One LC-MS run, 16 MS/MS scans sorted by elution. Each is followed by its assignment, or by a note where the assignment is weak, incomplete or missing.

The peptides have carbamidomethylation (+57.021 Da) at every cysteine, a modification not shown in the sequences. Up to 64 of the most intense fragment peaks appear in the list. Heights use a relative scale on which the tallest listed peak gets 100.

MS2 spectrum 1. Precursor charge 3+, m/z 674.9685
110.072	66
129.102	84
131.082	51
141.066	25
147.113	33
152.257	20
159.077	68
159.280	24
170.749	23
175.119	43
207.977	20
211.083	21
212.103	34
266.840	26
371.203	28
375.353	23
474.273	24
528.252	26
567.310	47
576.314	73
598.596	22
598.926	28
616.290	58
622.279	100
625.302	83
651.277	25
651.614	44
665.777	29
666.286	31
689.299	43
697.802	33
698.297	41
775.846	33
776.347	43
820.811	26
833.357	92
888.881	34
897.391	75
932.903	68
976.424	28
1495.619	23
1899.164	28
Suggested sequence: ASAGAN(deam)GVHSDSSNGHTTHSK
How sure: 75%
Runners-up: ASAGANGVHSDSSN(deam)GHTTHSK [10%]
The fragments leave the site open.
Annotated peaks for the leading candidate: 147.113 (y1), 371.203 (y3), 528.252 (y10 2+), 697.802 (y13 2+), 775.846 (y15 2+), 833.357 (y16 2+), 897.391 (y18 2+), 598.596 (y18 3+), 932.903 (y19 2+), 622.279 (y19 3+), 976.424 (y20 2+), 159.077 (b2), 129.102 (y1-H2O), 689.299 (y13-NH3 2+), 888.881 (y18-NH3 2+), 141.066 (b2-H2O), 212.103 (b3-H2O), 131.082 (a2), 110.072 (H immonium), 598.926 (y18 3+ 13C), 776.347 (y15 2+ 13C)

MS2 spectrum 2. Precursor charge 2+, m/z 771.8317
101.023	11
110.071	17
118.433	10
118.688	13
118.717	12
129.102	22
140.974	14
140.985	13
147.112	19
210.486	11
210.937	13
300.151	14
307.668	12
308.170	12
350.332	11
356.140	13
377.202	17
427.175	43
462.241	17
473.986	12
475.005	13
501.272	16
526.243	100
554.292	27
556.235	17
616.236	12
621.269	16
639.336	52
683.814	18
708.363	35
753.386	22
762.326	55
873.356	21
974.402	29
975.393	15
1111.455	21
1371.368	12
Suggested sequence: EGIMHTHDEDTEK as its M+1 isotope
How sure: 99%
Runners-up: none found
Calculated monoisotopic mass: 1540.6464 Da | Backbone bonds with an ion: 7 of 12
Annotated peaks: 147.112 (y1), 377.202 (y3), 621.269 (y5), 873.356 (y7), 974.402 (y8), 1111.455 (y9), 556.235 (y9 2+), 300.151 (b3), 129.102 (y1-H2O), 762.326 (parent-H2O 2+), 110.071 (H immonium)

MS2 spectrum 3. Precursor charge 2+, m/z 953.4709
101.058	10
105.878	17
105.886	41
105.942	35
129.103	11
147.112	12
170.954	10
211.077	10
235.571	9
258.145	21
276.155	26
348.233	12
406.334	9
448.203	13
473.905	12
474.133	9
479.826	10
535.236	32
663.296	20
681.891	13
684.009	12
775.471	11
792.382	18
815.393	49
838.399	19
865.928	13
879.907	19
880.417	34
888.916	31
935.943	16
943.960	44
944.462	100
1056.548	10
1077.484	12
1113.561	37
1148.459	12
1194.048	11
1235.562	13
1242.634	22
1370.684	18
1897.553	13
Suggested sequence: KTNGGVRDEVSVQSGDEK as its M+1 isotope
How sure: 90%
Runners-up: none found
Calculated monoisotopic mass: 1903.9235 Da | Backbone bonds with an ion: 8 of 17
Annotated peaks: 147.112 (y1), 276.155 (y2), 448.203 (y4), 535.236 (y5), 663.296 (y6), 838.399 (y16 2+), 888.916 (y17 2+), 1056.548 (b10), 1242.634 (b12), 1370.684 (b13), 815.393 (b16 2+), 879.907 (b17 2+), 129.103 (y1-H2O), 258.145 (y2-H2O), 880.417 (y17-NH3 2+), 943.960 (parent-H2O 2+), 944.462 (parent-NH3 2+)

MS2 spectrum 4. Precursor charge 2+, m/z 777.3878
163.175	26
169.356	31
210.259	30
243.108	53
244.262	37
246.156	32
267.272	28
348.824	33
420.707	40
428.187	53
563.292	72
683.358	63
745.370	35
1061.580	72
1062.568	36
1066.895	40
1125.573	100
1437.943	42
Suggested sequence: NGANAPVM(ox)VHNSVAR as its M+1 isotope
How sure: 85%
Runners-up: none found
Calculated monoisotopic mass: 1551.7576 Da | Backbone bonds with an ion: 4 of 14
Annotated peaks: 246.156 (y2), 683.358 (y6), 1125.573 (y10), 563.292 (y10 2+), 243.108 (b3), 428.187 (b5), 1061.580 (y10-CH4SO)

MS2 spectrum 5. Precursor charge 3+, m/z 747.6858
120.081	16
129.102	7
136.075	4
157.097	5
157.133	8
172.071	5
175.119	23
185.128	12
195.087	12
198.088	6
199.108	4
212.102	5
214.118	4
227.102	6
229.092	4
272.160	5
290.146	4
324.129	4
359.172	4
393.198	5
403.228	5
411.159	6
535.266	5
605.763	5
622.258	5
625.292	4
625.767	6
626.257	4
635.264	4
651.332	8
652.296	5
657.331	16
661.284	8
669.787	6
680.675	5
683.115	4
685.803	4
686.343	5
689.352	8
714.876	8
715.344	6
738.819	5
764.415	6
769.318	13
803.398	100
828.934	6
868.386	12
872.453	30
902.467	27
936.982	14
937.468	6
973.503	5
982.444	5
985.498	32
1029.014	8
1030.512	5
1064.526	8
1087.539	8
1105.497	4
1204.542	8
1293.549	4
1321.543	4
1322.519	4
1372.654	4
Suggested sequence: GHESPNFVNGNGGAVGGGGTALDR as its M+1 isotope
How sure: 99%
Runners-up: none found
Calculated monoisotopic mass: 2239.0366 Da | Backbone bonds with an ion: 16 of 23
Annotated peaks: 175.119 (y1), 290.146 (y2), 403.228 (y3), 689.352 (y7), 803.398 (y9), 902.467 (y10), 973.503 (y11), 1030.512 (y12), 1087.539 (y13), 1372.654 (y16), 195.087 (b2), 324.129 (b3), 411.159 (b4), 622.258 (b6), 769.318 (b7), 868.386 (b8), 982.444 (b9), 605.763 (b12 2+), 669.787 (b14 2+), 393.198 (y9-H2O 2+), 535.266 (y13-H2O 2+), 625.767 (b13-NH3 2+), 1321.543 (b14-NH3), 661.284 (b14-NH3 2+), 129.102 (int. VG-CO), 157.097 (int. VG), 157.133 (int. AL-CO), 172.071 (int. NG), 185.128 (int. AL), 212.102 (int. PN), 214.118 (int. VN), 229.092 (int. GNG), 359.172 (int. PNF), 120.081 (F immonium)

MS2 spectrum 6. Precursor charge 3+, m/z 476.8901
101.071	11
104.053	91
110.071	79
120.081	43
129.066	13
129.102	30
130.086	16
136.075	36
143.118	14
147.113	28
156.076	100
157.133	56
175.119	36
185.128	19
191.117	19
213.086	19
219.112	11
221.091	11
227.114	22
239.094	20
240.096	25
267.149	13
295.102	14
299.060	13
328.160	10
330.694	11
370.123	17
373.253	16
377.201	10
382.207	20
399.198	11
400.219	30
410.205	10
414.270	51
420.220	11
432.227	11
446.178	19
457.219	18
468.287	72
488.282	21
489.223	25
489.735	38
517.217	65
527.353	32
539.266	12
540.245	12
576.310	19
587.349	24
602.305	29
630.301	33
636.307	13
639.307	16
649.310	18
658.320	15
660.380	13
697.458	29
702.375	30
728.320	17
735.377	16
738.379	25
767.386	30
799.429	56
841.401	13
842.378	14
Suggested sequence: MGYVHIDDVATAH
How sure: 99%
Runners-up: none found
Calculated monoisotopic mass: 1427.6503 Da | Backbone bonds with an ion: 9 of 12 | Specificity: one end was not made by the enzyme
Annotated peaks: 156.076 (y1), 227.114 (y2), 328.160 (y3), 399.198 (y4), 728.320 (y7), 841.401 (y8), 489.735 (y9 2+), 539.266 (y10 2+), 649.310 (y12 2+), 457.219 (int. GYVH), 104.053 (M immonium), 110.071 (H immonium), 136.075 (Y immonium)

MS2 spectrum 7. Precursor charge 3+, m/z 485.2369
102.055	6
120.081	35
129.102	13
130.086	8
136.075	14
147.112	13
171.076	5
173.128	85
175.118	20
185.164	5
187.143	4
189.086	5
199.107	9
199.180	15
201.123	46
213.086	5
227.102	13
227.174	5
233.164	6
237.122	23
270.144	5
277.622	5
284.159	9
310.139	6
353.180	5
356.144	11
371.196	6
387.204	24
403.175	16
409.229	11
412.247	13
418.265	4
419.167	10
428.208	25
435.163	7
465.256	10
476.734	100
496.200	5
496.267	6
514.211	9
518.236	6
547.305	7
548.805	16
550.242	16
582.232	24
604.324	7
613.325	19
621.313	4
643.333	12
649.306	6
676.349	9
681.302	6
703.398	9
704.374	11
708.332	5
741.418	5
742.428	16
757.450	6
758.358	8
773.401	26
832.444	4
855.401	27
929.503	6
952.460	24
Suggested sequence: RM(diox)DFVPEESAIK
How sure: 80%
Runners-up: none found
Annotated peaks: 147.112 (y1), 418.265 (y4), 547.305 (y5), 676.349 (y6), 773.401 (y7), 387.204 (y7 2+), 649.306 (y11 2+), 435.163 (b3), 582.232 (b4), 681.302 (b5), 129.102 (y1-H2O), 130.086 (y1-NH3), 201.123 (y4-NH3 2+), 356.144 (int. PEE), 514.211 (int. PEESA), 102.055 (E immonium), 120.081 (F immonium)

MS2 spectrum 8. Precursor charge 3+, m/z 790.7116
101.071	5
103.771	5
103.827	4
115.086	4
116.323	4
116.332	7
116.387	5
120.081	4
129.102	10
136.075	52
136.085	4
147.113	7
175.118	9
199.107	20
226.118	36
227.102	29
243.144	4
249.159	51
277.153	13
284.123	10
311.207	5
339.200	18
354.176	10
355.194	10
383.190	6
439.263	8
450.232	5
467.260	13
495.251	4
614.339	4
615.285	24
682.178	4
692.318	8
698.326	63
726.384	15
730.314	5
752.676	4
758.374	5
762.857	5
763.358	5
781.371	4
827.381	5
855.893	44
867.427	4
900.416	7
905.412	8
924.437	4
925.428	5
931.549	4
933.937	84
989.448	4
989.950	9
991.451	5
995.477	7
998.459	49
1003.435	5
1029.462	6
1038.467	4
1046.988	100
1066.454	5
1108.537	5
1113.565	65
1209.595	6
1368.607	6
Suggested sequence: IYPEGVGERPNQEGLDYYNR as its M+1 isotope
How sure: 99%
Runners-up: none found
Calculated monoisotopic mass: 2368.1084 Da | Backbone bonds with an ion: 13 of 19
Annotated peaks: 175.118 (y1), 615.285 (y4), 730.314 (y5), 900.416 (y7), 1029.462 (y8), 1368.607 (y11), 762.857 (y12 2+), 827.381 (y13 2+), 855.893 (y14 2+), 933.937 (y16 2+), 998.459 (y17 2+), 1046.988 (y18 2+), 698.326 (y18 3+), 752.676 (y19 3+), 277.153 (b2), 925.428 (y16-NH3 2+), 989.448 (y17-H2O 2+), 989.950 (y17-NH3 2+), 1038.467 (y18-NH3 2+), 249.159 (a2), 199.107 (int. PE-CO), 227.102 (int. PE), 284.123 (int. PEG), 383.190 (int. PEGV), 101.071 (Q immonium), 136.075 (Y immonium), 763.358 (y12 2+ 13C)

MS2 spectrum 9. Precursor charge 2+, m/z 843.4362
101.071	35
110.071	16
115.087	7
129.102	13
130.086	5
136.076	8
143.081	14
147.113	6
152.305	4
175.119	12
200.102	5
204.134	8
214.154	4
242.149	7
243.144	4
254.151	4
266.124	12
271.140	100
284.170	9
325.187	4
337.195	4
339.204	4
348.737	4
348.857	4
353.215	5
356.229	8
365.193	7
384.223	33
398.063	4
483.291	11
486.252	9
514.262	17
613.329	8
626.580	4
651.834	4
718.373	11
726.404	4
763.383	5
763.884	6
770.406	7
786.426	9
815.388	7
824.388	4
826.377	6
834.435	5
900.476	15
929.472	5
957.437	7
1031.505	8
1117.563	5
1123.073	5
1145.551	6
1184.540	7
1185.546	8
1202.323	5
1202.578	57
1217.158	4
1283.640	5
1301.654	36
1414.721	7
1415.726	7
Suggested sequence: AAQIVGNMSSLVTEHK as its M+1 isotope
How sure: 99%
Runners-up: none found
Calculated monoisotopic mass: 1683.8614 Da | Backbone bonds with an ion: 12 of 15
Annotated peaks: 147.113 (y1), 284.170 (y2), 514.262 (y4), 613.329 (y5), 726.404 (y6), 900.476 (y8), 1031.505 (y9), 1145.551 (y10), 1202.578 (y11), 1301.654 (y12), 1414.721 (y13), 143.081 (b2), 271.140 (b3), 384.223 (b4), 483.291 (b5), 129.102 (y1-H2O), 130.086 (y1-NH3), 1185.546 (y11-NH3), 1283.640 (y12-H2O), 763.383 (y14-NH3 2+), 115.087 (a2), 243.144 (a3), 356.229 (a4), 200.102 (int. AQ), 214.154 (int. QI-CO), 242.149 (int. QI), 101.071 (Q immonium), 110.071 (H immonium), 763.884 (y14-NH3 2+ 13C), 1415.726 (y13 13C)

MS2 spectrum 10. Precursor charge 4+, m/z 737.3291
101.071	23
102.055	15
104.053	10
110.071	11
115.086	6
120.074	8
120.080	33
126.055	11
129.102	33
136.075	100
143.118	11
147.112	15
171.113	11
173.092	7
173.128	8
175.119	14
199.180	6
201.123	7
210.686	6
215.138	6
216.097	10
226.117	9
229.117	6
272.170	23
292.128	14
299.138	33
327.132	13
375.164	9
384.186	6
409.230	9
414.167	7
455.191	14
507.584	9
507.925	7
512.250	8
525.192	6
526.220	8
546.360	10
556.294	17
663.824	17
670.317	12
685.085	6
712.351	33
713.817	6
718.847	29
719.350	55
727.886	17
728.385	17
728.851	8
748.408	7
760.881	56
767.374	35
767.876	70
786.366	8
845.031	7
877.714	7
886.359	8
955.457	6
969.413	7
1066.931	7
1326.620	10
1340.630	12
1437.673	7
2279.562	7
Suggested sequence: YYQAGSSEMYGATPPPQDEDTVFHPR as its M+3 isotope
How sure: 70%
Runners-up: YYQAGSSEM(ox)YGATPPPQDESTLFHPR as its M+1 isotope [20%]
Different peptides fit this precursor.
Annotated peaks for the leading candidate: 175.119 (y1), 272.170 (y2), 409.230 (y3), 556.294 (y4), 1340.630 (y11), 1437.673 (y12), 719.350 (y12 2+), 767.876 (y13 2+), 512.250 (y13 3+), 327.132 (b2), 455.191 (b3), 526.220 (b4), 886.359 (b8), 955.457 (y17-NH3 2+), 299.138 (a2), 173.092 (int. AT), 173.128 (int. TV-CO), 201.123 (int. TV), 216.097 (int. AGS), 226.117 (int. PQ), 292.128 (int. YQ), 101.071 (Q immonium), 102.055 (E immonium), 104.053 (M immonium), 110.071 (H immonium), 120.080 (F immonium), 136.075 (Y immonium)

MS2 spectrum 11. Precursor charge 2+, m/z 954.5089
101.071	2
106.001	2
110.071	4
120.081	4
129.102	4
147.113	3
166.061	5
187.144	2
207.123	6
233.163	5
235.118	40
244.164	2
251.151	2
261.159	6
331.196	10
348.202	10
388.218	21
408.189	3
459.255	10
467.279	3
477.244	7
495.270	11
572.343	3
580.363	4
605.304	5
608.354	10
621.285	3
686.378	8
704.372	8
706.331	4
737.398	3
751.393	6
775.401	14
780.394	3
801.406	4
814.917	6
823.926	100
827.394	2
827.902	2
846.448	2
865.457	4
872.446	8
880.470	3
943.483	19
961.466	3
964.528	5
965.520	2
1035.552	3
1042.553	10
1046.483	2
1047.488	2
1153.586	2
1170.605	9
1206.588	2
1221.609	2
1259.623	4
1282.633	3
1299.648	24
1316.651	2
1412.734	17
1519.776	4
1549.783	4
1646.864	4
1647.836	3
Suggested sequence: FLPHIEQVAADNLAGPSK as its M+1 isotope
How sure: 99%
Runners-up: none found
Calculated monoisotopic mass: 1905.9949 Da | Backbone bonds with an ion: 16 of 17
Annotated peaks: 147.113 (y1), 331.196 (y3), 388.218 (y4), 459.255 (y5), 572.343 (y6), 686.378 (y7), 801.406 (y8), 872.446 (y9), 943.483 (y10), 1042.553 (y11), 1170.605 (y12), 1299.648 (y13), 1412.734 (y14), 1549.783 (y15), 775.401 (y15 2+), 1646.864 (y16), 823.926 (y16 2+), 880.470 (y17 2+), 261.159 (b2), 495.270 (b4), 608.354 (b5), 737.398 (b6), 865.457 (b7), 964.528 (b8), 1035.552 (b9), 1221.609 (b11), 1519.776 (b14), 129.102 (y1-H2O), 1153.586 (y12-NH3), 1282.633 (y13-NH3), 814.917 (y16-H2O 2+), 751.393 (b14-H2O 2+), 780.394 (b15-NH3 2+), 233.163 (a2), 467.279 (a4), 580.363 (a5), 207.123 (int. PH-CO), 235.118 (int. PH), 251.151 (int. HI), 348.202 (int. LPH), 477.244 (int. PHIE), 605.304 (int. PHIEQ), 704.372 (int. PHIEQV), 101.071 (Q immonium), 110.071 (H immonium), 120.081 (F immonium)

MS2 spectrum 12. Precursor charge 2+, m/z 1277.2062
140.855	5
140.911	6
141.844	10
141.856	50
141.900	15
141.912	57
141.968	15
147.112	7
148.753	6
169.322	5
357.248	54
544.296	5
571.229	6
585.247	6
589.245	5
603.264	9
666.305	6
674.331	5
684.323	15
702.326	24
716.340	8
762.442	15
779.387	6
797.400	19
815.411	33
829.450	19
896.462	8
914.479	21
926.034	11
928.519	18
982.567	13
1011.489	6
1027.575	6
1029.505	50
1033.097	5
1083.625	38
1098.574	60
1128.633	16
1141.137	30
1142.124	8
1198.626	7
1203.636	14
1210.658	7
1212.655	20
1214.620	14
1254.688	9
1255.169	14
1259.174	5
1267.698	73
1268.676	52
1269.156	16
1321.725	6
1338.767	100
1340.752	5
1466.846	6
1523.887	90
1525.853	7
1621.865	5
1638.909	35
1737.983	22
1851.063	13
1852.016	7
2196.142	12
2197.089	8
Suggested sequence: VGDDTTLLVDGKPITVVSNRDPLK as its M+1 isotope
How sure: 99%
Runners-up: none found
Calculated monoisotopic mass: 2551.3857 Da | Backbone bonds with an ion: 14 of 23
Annotated peaks: 147.112 (y1), 357.248 (y3), 829.450 (y7), 928.519 (y8), 1128.633 (y10), 1338.767 (y12), 1523.887 (y14), 762.442 (y14 2+), 1638.909 (y15), 1737.983 (y16), 1851.063 (y17), 926.034 (y17 2+), 982.567 (y18 2+), 1033.097 (y19 2+), 1083.625 (y20 2+), 1141.137 (y21 2+), 589.245 (b6), 702.326 (b7), 815.411 (b8), 914.479 (b9), 1029.505 (b10), 1214.620 (b12), 2196.142 (b21), 1098.574 (b21 2+), 1203.636 (b23 2+), 571.229 (b6-H2O), 684.323 (b7-H2O), 797.400 (b8-H2O), 896.462 (b9-H2O), 1011.489 (b10-H2O), 674.331 (a7), 1267.698 (parent-H2O 2+)

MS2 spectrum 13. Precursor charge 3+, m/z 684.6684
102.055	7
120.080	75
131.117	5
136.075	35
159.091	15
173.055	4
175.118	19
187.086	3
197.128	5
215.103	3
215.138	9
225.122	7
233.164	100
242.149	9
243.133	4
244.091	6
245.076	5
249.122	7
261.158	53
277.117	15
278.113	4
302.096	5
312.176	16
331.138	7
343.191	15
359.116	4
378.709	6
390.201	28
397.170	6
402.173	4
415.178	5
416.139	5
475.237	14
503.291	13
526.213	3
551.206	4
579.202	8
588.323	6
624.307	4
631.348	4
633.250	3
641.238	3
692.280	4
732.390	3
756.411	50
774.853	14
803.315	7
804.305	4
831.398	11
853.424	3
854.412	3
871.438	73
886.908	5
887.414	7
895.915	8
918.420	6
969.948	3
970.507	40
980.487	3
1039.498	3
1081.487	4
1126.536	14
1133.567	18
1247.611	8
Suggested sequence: LFELGDENYVDAPLYHR as its M+1 isotope
How sure: 99%
Runners-up: none found
Calculated monoisotopic mass: 2049.9796 Da | Backbone bonds with an ion: 13 of 16
Annotated peaks: 175.118 (y1), 312.176 (y2), 475.237 (y3), 588.323 (y4), 343.191 (y5 2+), 756.411 (y6), 378.709 (y6 2+), 871.438 (y7), 970.507 (y8), 1133.567 (y9), 1247.611 (y10), 624.307 (y10 2+), 774.853 (y13 2+), 831.398 (y14 2+), 895.915 (y15 2+), 261.158 (b2), 390.201 (b3), 918.420 (b8), 1081.487 (b9), 853.424 (y7-H2O), 854.412 (y7-NH3), 886.908 (y15-H2O 2+), 233.164 (a2), 173.055 (int. GD), 215.103 (int. VD), 215.138 (int. EL-CO), 225.122 (int. EL-H2O), 243.133 (int. EL), 244.091 (int. EN), 245.076 (int. DE), 249.122 (int. FE-CO), 277.117 (int. FE), 278.113 (int. NY), 302.096 (int. GDE), 359.116 (int. DEN), 415.178 (int. ELGD), 416.139 (int. GDEN), 102.055 (E immonium), 120.080 (F immonium), 136.075 (Y immonium), 887.414 (y15-H2O 2+ 13C)

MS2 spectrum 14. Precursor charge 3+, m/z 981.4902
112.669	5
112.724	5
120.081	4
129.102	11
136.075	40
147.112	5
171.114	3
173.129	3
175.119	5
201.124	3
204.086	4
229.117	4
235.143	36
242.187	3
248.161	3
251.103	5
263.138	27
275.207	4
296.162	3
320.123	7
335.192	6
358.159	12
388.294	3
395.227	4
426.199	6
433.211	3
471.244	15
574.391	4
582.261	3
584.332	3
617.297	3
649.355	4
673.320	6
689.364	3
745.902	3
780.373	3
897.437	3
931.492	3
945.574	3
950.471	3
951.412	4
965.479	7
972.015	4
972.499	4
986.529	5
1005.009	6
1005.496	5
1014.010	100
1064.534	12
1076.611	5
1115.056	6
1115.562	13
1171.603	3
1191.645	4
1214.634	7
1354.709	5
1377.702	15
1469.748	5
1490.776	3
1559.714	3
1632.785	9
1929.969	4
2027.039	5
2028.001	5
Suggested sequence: YVYSSLTTPPTVYDYDMNTGVSVLKK as its M+1 isotope
How sure: 99%
Runners-up: none found
Calculated monoisotopic mass: 2940.4467 Da | Backbone bonds with an ion: 17 of 25
Annotated peaks: 147.112 (y1), 275.207 (y2), 388.294 (y3), 574.391 (y5), 945.574 (y9), 1076.611 (y10), 1191.645 (y11), 1354.709 (y12), 1469.748 (y13), 1632.785 (y14), 1929.969 (y17), 965.479 (y17 2+), 2027.039 (y18), 1014.010 (y18 2+), 1064.534 (y19 2+), 1115.056 (y20 2+), 1171.603 (y21 2+), 263.138 (b2), 426.199 (b3), 129.102 (y1-H2O), 1005.009 (y18-H2O 2+), 1005.496 (y18-NH3 2+), 582.261 (b5-H2O), 897.437 (b8-H2O), 235.143 (a2), 173.129 (int. SL-CO), 201.124 (int. SL), 242.187 (int. LK), 251.103 (int. YS), 296.162 (int. TPP), 395.227 (int. PPTV), 673.320 (int. PPTVYD), 136.075 (Y immonium), 1115.562 (y20 2+ 13C)

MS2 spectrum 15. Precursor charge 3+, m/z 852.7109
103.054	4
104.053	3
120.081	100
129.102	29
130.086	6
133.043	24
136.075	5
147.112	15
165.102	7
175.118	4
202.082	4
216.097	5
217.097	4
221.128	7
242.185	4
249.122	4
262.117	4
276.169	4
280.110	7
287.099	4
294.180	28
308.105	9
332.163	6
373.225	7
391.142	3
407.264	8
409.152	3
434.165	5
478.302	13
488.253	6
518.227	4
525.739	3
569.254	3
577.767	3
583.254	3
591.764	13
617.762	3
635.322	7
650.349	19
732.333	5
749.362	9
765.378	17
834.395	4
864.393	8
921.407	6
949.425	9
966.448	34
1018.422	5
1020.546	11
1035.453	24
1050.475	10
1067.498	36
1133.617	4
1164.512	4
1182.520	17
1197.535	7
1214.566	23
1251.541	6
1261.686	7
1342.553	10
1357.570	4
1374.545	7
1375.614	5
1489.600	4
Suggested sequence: KLMDFNN(deam)GNFCFTNSDGDAIFK
How sure: 98%
Runners-up: none found
Calculated monoisotopic mass: 2555.1097 Da | Backbone bonds with an ion: 18 of 21
Annotated peaks: 147.112 (y1), 294.180 (y2), 407.264 (y3), 478.302 (y4), 650.349 (y6), 765.378 (y7), 966.448 (y9), 1067.498 (y10), 1214.566 (y11), 242.185 (b2), 373.225 (b3), 488.253 (b4), 635.322 (b5), 749.362 (b6), 864.393 (b7), 921.407 (b8), 1035.453 (b9), 518.227 (b9 2+), 1182.520 (b10), 591.764 (b10 2+), 1342.553 (b11), 129.102 (y1-H2O), 130.086 (y1-NH3), 276.169 (y2-H2O), 834.395 (y8-H2O), 949.425 (y9-NH3), 1050.475 (y10-NH3), 525.739 (y10-NH3 2+), 1197.535 (y11-NH3), 1357.570 (y12-NH3), 732.333 (b6-NH3), 1018.422 (b9-NH3), 1164.512 (b10-H2O), 583.254 (b10-NH3 2+), 202.082 (int. NS), 216.097 (int. TN), 221.128 (int. FT-CO), 249.122 (int. FT), 262.117 (int. FN), 280.110 (int. FC-CO), 287.099 (int. NN(deam)G), 308.105 (int. FC), 391.142 (int. CFT-H2O), 409.152 (int. CFT), 434.165 (int. FNN(deam)G), 104.053 (M immonium), 120.081 (F immonium), 133.043 (C(cam) immonium)

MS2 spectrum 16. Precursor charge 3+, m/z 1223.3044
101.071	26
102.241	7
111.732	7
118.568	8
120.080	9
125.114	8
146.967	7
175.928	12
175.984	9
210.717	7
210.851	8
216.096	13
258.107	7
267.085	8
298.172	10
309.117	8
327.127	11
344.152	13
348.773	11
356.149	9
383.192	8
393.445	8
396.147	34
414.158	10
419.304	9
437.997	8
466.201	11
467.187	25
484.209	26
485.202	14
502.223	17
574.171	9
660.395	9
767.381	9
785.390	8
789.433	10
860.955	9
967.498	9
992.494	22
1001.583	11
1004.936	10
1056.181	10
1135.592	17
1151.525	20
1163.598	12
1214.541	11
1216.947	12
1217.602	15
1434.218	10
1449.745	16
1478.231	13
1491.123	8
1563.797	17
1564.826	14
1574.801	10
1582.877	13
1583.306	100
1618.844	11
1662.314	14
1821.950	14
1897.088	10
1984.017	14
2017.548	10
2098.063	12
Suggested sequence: QSQSAPLSVEEQIATIYTGVN(deam)GYLDVLETGQVKK as its M+1 isotope
How sure: 90%
Runners-up: none found
Calculated monoisotopic mass: 3665.8676 Da | Backbone bonds with an ion: 13 of 33
Annotated peaks: 660.395 (y6), 789.433 (y7), 1001.583 (y9), 1564.826 (y14), 860.955 (y16 2+), 1821.950 (y17), 2098.063 (y19), 1135.592 (y21 2+), 1478.231 (y27 2+), 1583.306 (y29 2+), 1618.844 (y30 2+), 216.096 (b2), 344.152 (b3), 502.223 (b5), 1574.801 (y29-NH3 2+), 327.127 (b3-NH3), 414.158 (b4-NH3), 484.209 (b5-H2O), 485.202 (b5-NH3), 101.071 (a1), 1216.947 (parent-H2O 3+), 258.107 (int. EQ), 298.172 (int. PLS)

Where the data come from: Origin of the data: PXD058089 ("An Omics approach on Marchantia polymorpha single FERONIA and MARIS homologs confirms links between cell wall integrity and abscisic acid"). The material is from Marchantia polymorpha. Experimental condition: run type: fraction series; material: thallus with rhizoids; pooled conditions: Tak-1, Tak-2, Mpfer-1, Mpmri-1; extract: strong cation exchange fractionation; fraction: SCX fraction 8. Protein cleavage by trypsin. MS/MS on Q Exactive Plus, fragmentation by HCD.